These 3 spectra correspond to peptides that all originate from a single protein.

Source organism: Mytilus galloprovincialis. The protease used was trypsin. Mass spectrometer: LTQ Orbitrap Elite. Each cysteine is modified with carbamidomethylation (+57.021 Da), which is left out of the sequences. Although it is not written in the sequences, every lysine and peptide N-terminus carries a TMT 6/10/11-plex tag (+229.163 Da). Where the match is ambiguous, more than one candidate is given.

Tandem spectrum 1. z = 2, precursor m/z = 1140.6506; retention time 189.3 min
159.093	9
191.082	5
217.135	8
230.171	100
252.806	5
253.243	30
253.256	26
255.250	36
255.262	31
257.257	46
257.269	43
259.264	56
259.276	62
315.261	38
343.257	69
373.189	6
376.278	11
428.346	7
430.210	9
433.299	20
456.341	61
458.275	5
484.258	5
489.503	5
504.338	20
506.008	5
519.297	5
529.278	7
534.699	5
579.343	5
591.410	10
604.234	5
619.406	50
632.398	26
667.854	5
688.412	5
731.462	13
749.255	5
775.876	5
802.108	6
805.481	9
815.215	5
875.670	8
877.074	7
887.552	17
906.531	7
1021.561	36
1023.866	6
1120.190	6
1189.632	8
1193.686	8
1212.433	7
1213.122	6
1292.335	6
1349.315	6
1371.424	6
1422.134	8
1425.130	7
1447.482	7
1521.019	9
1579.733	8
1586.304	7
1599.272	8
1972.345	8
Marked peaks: 376.28 [y1 +K]; 433.30 [y2 +G]; 504.34 [y3 +A]; 632.40 [y4 +Q]; 731.46 [y5 +V]; 887.55 [y7 +GV]; 343.26 [b1 +I]; 456.34 [b2 +L]; 619.41 [b3 +Y]; 805.48 [b4 +W]; 906.53 [b5 +T]; 1021.56 [b6 +D]; 315.26 [a1]; 428.35 [a2]; 591.41 [a3]; 373.19 [int(PFQ)]; 430.21 [int(PFQG)]; 529.28 [int(PFQGV)]; 159.09 [Imm-W]; 230.17 [tag ion]
Best candidate: ILYWTDPFQGVVQAGK [99%]

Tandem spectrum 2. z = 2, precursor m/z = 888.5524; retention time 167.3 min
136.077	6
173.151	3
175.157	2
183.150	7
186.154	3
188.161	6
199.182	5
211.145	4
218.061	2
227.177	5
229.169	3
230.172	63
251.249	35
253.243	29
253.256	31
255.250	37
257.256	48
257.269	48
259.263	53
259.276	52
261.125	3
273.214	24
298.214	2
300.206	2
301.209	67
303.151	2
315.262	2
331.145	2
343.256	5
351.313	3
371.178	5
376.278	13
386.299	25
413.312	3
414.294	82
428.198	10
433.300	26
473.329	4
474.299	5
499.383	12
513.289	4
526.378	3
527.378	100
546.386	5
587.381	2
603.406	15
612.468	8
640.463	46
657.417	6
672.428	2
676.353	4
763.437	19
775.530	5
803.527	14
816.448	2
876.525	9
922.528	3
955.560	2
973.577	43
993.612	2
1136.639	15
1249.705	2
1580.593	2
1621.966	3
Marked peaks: 376.28 [y1 +K]; 433.30 [y2 +G]; 546.39 [y3 +I]; 603.41 [y4 +G]; 763.44 [y5 +C]; 876.53 [y6 +L]; 973.58 [y7 +P]; 1136.64 [y8 +Y]; 301.21 [b1 +A]; 414.29 [b2 +I]; 527.38 [b3 +L]; 640.46 [b4 +I]; 803.53 [b5 +Y]; 273.21 [a1]; 386.30 [a2]; 499.38 [a3]; 612.47 [a4]; 775.53 [a5]; 183.15 [int(PL-28)]; 199.18 [int(IL-28)]; 211.15 [int(PL)]; 218.06 [int(CG)]; 227.18 [int(IL)]; 261.13 [int(YP)]; 331.15 [int(LCG)]; 371.18 [int(PLC)]; 428.20 [int(PLCG)]; 136.08 [Imm-Y]; 230.17 [tag ion]
Best candidate: AILIYPLCGIGK [99%]

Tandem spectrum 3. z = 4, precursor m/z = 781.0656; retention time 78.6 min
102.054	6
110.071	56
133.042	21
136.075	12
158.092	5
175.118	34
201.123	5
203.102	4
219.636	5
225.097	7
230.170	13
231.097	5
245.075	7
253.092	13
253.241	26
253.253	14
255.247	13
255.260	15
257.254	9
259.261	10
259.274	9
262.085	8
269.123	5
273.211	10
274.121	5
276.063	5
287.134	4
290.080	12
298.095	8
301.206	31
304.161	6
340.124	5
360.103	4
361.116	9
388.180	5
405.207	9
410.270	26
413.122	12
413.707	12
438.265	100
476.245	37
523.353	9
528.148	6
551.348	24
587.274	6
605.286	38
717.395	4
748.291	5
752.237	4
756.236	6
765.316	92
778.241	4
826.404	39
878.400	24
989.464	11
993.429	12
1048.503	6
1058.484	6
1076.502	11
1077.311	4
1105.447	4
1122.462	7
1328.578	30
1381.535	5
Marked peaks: 175.12 [y1 +R]; 304.16 [y2 +E]; 405.21 [y3 +T]; 476.25 [y4 +A]; 605.29 [y5 +E]; 765.32 [y6 +C]; 878.40 [y7 +I]; 993.43 [y8 +D]; 1122.46 [y9 +E]; 301.21 [b1 +A]; 438.27 [b2 +H]; 219.64 [b2^2]; 551.35 [b3 +I]; 826.40 [b5 +CD]; 413.71 [b5^2]; 989.46 [b6 +Y]; 1076.50 [b7 +S]; 1328.58 [b9 +HD]; 158.09 [y1-17]; 287.13 [y2-17]; 388.18 [y3-17]; 587.27 [y5-18]; 748.29 [y6-17]; 1105.45 [y9-17]; 1058.48 [b7-18]; 273.21 [a1]; 410.27 [a2]; 523.35 [a3]; 1048.50 [a7]; 203.10 [int(TE-28)]; 225.10 [int(SH)]; 231.10 [int(TE)]; 245.08 [int(DE)]; 253.09 [int(HD)]; 262.09 [int(CE-28)]; 274.12 [int(IC)]; 276.06 [int(CD)]; 290.08 [int(CE)]; 298.10 [int(CH)]; 340.12 [int(SHD)]; 360.10 [int(DED)]; 361.12 [int(CEA)]; 413.12 [int(HDC)]; 528.15 [int(DCHD)]; 102.05 [Imm-E]; 110.07 [Imm-H]; 133.04 [Imm-C(cam)]; 136.08 [Imm-Y]; 230.17 [tag ion]
Best candidate: AHICDYSHDCHDGSDEDICEATER [99%]

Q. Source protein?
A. Low-density lipoprotein receptor-related protein 4 (MGAL_10B090227, A0A8B6H8C3).